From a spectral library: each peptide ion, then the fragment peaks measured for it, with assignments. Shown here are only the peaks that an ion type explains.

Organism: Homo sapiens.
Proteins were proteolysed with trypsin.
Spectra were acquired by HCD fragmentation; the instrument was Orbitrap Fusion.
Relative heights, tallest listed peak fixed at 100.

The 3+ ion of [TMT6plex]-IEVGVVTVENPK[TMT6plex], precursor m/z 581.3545
* 183.113/14 internal-VT-H2O
* 201.124/14 internal-VT
* 230.170/35 whole tag
* 237.168/19 y2^2
* 343.253/13 b1
* 376.275/63 y1
* 473.329/100 y2
* 587.374/30 y3
* 628.388/48 b4
* 716.416/27 y4
* 727.456/79 b5
* 826.525/40 b6
* 909.562/34 b7-H2O
* 927.574/24 b7
Conf.: secure, 99%

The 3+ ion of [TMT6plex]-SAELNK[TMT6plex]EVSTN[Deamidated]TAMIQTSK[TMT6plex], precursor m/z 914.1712
* 230.170/38 whole tag
* 376.276/17 y1
* 463.307/11 y2
* 517.282/8 b3
* 564.355/17 y3
* 615.858/21 b7^2
* 665.393/19 b8^2
* 692.415/28 y4
* 708.908/13 b9^2
* 759.435/9 b10^2
* 805.498/15 y5
* 816.946/100 b11^2
* 867.470/13 b12^2
* 902.989/18 b13^2
* 908.169/24 p-H2O^3
* 936.537/8 y6
* 968.510/20 b14^2
* 1007.578/11 y7
* 1025.056/11 b15^2
* 1108.623/69 y8
* 1223.649/17 y9
* 1411.736/13 y11
Conf.: secure, 99%

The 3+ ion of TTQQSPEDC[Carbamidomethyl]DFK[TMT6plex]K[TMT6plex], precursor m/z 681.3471
* 101.071/12 immonium Q
* 175.108/8 a2
* 185.092/10 b2-H2O
* 203.103/7 b2
* 230.114/4 internal-TQ
* 230.170/12 whole tag
* 257.124/7 internal-QQ
* 313.150/8 b3-H2O
* 376.275/7 y1
* 440.805/18 y3^2
* 498.319/5 y4^2
* 578.334/24 y5^2
* 635.847/15 y6^2
* 691.361/4 y7-H2O^2
* 700.368/9 y7^2
* 748.895/100 y8^2
* 792.411/62 y9^2
* 847.434/9 y10-H2O^2
* 847.929/24 y10-NH3^2
* 856.442/16 y10^2
* 880.603/5 y3
* 911.464/4 y11-H2O^2
* 911.958/10 y11-NH3^2
* 920.470/5 y11^2
Conf.: secure, 99%

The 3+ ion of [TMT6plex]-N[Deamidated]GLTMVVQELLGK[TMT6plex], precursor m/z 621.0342
* 228.134/18 internal-VQ
* 230.170/19 whole tag
* 258.108/19 internal-QE
* 345.197/8 b1
* 357.176/9 internal-VQE
* 376.275/31 y1
* 433.297/100 y2
* 449.783/7 y6-H2O^2
* 546.382/50 y3
* 598.341/8 b4-H2O
* 614.372/5 y9-H2O^2
* 616.349/11 b4
* 659.465/18 y4
* 747.391/52 b5
* 788.509/17 y5
* 818.463/6 a6
* 846.459/76 b6
* 899.544/7 y6-NH3
* 916.565/8 y6
* 945.527/46 b7
* 1202.627/11 b9
Conf.: secure, 99%